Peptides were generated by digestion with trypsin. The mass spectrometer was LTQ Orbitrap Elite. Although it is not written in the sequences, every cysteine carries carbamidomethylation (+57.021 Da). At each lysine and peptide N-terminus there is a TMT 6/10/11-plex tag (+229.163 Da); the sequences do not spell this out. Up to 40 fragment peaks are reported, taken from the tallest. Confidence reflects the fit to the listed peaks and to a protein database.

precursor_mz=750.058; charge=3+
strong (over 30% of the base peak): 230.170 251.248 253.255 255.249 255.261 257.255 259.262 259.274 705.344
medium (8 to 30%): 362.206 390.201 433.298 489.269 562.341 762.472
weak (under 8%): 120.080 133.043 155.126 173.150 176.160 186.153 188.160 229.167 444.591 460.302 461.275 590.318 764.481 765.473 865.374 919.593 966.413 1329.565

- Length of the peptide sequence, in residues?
  13 amino acid residues.

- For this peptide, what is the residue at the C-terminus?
  It is lysine (K).

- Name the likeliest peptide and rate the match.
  {"CVTDCTFTDKEGK": "99%"}

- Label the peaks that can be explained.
  433.298 [y2+], 562.341 [y3+], 919.593 [y4+], 460.302 [y4++], 390.201 [b1+], 489.269 [b2+], 590.318 [b3+], 705.344 [b4+], 865.374 [b5+], 1329.565 [b9+], 362.206 [a1+], 461.275 [a2+], 120.080 [imm. F], 133.043 [imm. C(cam)], 230.170 [whole tag]

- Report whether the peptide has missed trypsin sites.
  Yes, 1: after K10.

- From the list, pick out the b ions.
  b1, b2, b3, b4, b5 and b9.